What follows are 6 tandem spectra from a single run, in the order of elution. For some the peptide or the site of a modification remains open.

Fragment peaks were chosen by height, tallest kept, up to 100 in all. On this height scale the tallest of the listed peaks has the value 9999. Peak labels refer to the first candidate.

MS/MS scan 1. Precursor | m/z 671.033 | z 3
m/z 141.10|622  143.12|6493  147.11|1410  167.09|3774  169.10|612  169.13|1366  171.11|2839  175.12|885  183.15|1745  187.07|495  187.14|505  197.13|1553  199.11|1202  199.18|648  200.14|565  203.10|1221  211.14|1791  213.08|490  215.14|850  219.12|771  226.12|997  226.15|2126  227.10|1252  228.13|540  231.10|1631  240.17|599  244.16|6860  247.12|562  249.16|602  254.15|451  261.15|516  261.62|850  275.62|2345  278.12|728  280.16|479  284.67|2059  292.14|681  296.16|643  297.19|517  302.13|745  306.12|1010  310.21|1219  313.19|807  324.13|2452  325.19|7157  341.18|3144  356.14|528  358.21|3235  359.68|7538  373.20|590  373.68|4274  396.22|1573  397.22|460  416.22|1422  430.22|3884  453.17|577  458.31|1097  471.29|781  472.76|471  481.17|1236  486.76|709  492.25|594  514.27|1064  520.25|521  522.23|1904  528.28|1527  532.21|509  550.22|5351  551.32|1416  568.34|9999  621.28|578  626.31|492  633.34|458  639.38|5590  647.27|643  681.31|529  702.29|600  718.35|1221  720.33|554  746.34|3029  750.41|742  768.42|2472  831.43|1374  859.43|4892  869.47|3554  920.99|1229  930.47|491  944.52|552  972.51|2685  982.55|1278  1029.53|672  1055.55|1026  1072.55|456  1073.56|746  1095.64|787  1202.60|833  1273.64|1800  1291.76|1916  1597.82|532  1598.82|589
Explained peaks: y1 +K = 147.11, y2 +P = 244.16, y3 +N = 358.21, y4 +L = 471.29, y5 +P = 568.34, y5++ = 284.67, y6 +A = 639.38, y7 +E = 768.42, y8 +T = 869.47, y9 +L = 982.55, y10 +L = 1095.64, y12 +PV = 1291.76, b2 +(cam)-VA = 228.13, b3 +P = 325.19, b6 +EEH = 720.33, b9 +PVL = 1029.53, y2-H2O = 226.15, y3-NH3 = 341.18, y5-NH3 = 551.32, y7-H2O = 750.41, a2 = 200.14, a3 = 297.19, int(TEA) = 302.13, int(PVL) = 310.21, int(PEE) = 356.14, int(APLN) = 396.22
Interpretation: (cam)-VAPEEHPVLLTEAPLNPK
Probability: 35%
Runners-up: VAPEEH(cam)PVLLTEAPLNPK 30%; another sequence or form 35%
The site of the modification is ambiguous.

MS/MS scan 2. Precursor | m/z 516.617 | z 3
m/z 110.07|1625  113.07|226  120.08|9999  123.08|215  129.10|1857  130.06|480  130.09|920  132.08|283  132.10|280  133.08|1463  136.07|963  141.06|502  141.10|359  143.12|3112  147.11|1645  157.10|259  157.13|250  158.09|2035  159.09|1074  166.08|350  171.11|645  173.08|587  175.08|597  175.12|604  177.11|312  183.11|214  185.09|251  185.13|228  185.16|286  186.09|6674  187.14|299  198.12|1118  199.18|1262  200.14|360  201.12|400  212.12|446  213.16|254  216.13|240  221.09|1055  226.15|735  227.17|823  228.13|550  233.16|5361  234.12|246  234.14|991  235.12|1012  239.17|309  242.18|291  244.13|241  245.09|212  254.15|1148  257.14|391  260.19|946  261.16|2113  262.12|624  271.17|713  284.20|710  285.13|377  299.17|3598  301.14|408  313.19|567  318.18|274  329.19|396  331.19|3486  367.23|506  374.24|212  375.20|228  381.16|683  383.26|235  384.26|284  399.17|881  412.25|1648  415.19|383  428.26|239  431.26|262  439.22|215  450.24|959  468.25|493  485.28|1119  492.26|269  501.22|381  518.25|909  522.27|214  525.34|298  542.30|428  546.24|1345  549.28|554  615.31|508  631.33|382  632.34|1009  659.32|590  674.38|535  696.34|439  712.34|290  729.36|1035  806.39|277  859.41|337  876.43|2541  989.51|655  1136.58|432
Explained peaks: y1 +K = 147.11, y2 +S = 234.14, y3 +P = 331.19, y4 +H = 468.25, y6 +NF = 729.36, y7 +F = 876.43, y8 +I = 989.51, y9 +F = 1136.58, b2 +(cam)-AG = 186.09, b3 +L = 299.17, b4 +L = 412.25, y1-H2O = 129.10, y1-NH3 = 130.09, y2-H2O = 216.13, y3-H2O = 313.19, y3-H2O++ = 157.10, y4-H2O = 450.24, y6-NH3 = 712.34, a2 = 158.09, a3 = 271.17, a4 = 384.26, int(GL-CO) = 143.12, int(GL) = 171.11, int(PS) = 185.09, int(LL-CO) = 199.18, int(LL) = 227.17, int(LF-CO) = 233.16, int(FN-CO) = 234.12, int(HP) = 235.12, int(FH-CO) = 257.14, int(LF) = 261.16, int(FN) = 262.12, int(GLL) = 284.20, int(FH) = 285.13, int(LLF) = 374.24, int(IFN) = 375.20, int(NFH) = 399.17, int(GLLF) = 431.26, int(FNFH) = 546.24, Imm-H = 110.07, Imm-F = 120.08
Interpretation: (cam)-AGLLFIFNFHPSK
Probability: 75%
Runners-up: another sequence or form 25%

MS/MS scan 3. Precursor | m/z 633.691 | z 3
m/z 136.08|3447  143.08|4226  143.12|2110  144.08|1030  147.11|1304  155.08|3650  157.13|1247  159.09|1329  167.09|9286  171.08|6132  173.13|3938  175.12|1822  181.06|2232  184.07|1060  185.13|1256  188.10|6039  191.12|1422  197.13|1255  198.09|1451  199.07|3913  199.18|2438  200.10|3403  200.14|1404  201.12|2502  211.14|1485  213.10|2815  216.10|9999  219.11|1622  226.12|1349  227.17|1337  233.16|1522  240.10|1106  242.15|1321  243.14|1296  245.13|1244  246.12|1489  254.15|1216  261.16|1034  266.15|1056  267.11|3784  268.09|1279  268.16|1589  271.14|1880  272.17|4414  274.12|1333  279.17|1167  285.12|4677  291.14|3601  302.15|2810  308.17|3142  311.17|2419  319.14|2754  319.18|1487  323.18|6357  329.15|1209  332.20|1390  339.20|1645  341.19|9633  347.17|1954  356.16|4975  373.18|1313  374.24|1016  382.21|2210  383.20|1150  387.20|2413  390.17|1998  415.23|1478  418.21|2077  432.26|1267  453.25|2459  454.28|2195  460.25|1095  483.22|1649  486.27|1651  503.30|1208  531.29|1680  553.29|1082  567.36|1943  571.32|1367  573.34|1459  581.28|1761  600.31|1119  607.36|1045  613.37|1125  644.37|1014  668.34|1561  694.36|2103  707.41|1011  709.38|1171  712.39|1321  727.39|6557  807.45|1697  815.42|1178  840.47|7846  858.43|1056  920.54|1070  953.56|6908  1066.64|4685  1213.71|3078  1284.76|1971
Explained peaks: y1 +K = 147.11, y2 +H(cam) = 341.19, y3 +L = 454.28, y4 +L = 567.36, y5 +C(cam) = 727.39, y6 +L = 840.47, y7 +L = 953.56, y8 +L = 1066.64, y9 +F = 1213.71, y9++ = 607.36, b2 +NT = 216.10, y2-H2O = 323.18, b2-H2O = 198.09, b2-NH3 = 199.07, b3-H2O = 285.12, b8-H2O = 668.34, a2 = 188.10, int(AGA) = 200.10, int(LAG) = 242.15, int(AGAA) = 271.14, int(AFL) = 332.20, int(GAAF) = 347.17, int(FLL) = 374.24, int(LLC(cam)) = 387.20
Interpretation: NTSLAGAAFLLLC(cam)LLH(cam)K
Probability: 90%

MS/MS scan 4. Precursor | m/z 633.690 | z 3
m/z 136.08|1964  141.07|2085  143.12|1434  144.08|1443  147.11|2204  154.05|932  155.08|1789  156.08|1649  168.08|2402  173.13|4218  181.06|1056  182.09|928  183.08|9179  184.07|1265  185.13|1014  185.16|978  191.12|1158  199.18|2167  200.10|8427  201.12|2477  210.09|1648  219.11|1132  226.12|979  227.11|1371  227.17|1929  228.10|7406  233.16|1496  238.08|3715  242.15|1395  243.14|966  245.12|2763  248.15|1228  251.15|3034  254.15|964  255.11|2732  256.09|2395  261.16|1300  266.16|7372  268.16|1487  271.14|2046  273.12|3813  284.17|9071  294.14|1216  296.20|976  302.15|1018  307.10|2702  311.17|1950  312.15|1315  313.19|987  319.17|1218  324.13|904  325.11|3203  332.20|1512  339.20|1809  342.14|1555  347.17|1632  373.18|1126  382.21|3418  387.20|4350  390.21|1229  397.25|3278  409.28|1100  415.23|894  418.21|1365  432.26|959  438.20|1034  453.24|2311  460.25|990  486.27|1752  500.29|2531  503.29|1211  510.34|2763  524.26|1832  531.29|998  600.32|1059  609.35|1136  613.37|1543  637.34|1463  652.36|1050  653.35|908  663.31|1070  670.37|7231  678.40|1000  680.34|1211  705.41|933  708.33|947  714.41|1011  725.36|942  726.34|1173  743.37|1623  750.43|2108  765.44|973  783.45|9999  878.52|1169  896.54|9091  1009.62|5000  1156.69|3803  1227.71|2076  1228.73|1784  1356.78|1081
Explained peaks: y1 +K = 147.11, y2 +H = 284.17, y3 +L = 397.25, y4 +L = 510.34, y5 +C(cam) = 670.37, y6 +L = 783.45, y7 +L = 896.54, y8 +L = 1009.62, y9 +F = 1156.69, y12++ +GAA = 678.40, b2 +(cam)-NT = 273.12, b8 = 743.37, y2-H2O = 266.16, b2-H2O = 255.11, b2-NH3 = 256.09, b3-H2O = 342.14, b8-H2O = 725.36, b8-NH3 = 726.34, a1 = 144.08, a2 = 245.12, int(AGA) = 200.10, int(LAG) = 242.15, int(AGAA) = 271.14, int(LAGA) = 313.19, int(AFL) = 332.20, int(GAAF) = 347.17, int(LLC(cam)) = 387.20, int(LLLC(cam)) = 500.29, int(C(cam)LLH) = 524.26
Interpretation: (cam)-NTSLAGAAFLLLC(cam)LLHK
Probability: 70%
Runners-up: another sequence or form 30%

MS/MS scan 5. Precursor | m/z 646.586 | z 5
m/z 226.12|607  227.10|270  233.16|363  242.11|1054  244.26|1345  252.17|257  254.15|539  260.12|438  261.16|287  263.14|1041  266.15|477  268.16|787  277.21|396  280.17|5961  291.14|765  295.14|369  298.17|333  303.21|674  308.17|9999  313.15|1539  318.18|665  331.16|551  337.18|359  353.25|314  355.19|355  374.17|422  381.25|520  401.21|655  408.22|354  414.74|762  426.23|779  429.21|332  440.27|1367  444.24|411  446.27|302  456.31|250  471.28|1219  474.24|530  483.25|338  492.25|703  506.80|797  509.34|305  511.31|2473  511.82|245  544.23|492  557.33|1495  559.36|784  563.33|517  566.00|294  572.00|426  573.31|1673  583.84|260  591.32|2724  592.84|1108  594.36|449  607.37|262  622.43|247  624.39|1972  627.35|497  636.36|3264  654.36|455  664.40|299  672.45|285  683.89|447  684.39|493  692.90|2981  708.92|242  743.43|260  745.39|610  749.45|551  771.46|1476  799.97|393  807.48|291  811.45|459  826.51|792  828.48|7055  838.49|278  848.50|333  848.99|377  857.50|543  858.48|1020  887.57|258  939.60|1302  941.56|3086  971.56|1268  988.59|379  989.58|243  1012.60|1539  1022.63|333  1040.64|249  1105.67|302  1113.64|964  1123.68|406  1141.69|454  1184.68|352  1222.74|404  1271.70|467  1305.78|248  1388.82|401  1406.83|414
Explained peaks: y2 +KR = 303.21, y3 +H = 440.27, y4 +A = 511.31, y5 +L = 624.39, y6 +F = 771.46, y7 +G = 828.48, y7++ = 414.74, y8 +L = 941.56, y8++ = 471.28, y9 +A = 1012.60, y9++ = 506.80, y10 +T = 1113.64, y10++ = 557.33, y11 +A = 1184.68, y11++ = 592.84, y12 +S = 1271.70, y12++ = 636.36, y13++ +L = 692.90, y14++ +I = 749.45, y15++ +T = 799.97, b2 +(cam)-HL = 308.17, b4 +PS = 492.25, b5 +V = 591.32, b7 +PG = 745.39, b8 +L = 858.48, b9 +L = 971.56, b13++ = 708.92, y7-NH3 = 811.45, y11-H2O++ = 583.84, y12-H2O++ = 627.35, y13-H2O++ = 683.89, b4-H2O = 474.24, b5-H2O = 573.31, b16-H2O++ = 857.50, a2 = 280.17, int(LF-CO) = 233.16, int(SAT-H2O) = 242.11, int(VPG) = 254.15, int(SAT) = 260.12, int(LF) = 261.16, int(PGL) = 268.16, int(LPS) = 298.17, int(LFG) = 318.18, int(SATA) = 331.16, int(PGLL) = 381.25, int(KLFG) = 446.27, int(PGLLK) = 509.34, int(PGLLKL) = 622.43, y13-H2O++ isotope = 684.39
Interpretation: (cam)-HLPSVPGLLKLFGLTTILSATALGFLAHKR
Probability: 70%
Runners-up: another sequence or form 30%

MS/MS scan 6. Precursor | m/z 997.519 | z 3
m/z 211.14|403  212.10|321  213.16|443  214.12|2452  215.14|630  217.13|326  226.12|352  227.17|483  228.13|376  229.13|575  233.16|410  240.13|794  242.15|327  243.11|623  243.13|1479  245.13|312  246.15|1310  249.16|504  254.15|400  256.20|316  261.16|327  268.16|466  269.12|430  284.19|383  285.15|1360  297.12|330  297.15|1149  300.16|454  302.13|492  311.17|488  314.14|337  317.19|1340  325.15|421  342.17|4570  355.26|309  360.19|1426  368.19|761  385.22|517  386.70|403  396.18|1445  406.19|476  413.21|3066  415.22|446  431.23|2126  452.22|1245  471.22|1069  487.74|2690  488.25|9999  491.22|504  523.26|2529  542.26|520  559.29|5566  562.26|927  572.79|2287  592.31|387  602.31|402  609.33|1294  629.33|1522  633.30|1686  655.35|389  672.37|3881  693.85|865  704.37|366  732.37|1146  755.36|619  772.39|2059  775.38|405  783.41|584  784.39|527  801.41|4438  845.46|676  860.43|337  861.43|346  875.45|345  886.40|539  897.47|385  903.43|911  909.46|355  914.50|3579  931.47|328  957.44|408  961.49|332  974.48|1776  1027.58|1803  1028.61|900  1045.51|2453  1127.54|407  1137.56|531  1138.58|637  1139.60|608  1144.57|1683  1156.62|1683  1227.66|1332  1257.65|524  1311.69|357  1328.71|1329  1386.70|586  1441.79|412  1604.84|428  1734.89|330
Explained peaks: none made
Interpretation: unknown

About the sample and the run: Recorded for this sample: genotype: wild type. Digestion enzyme: trypsin. For these spectra the fragmentation method was HCD.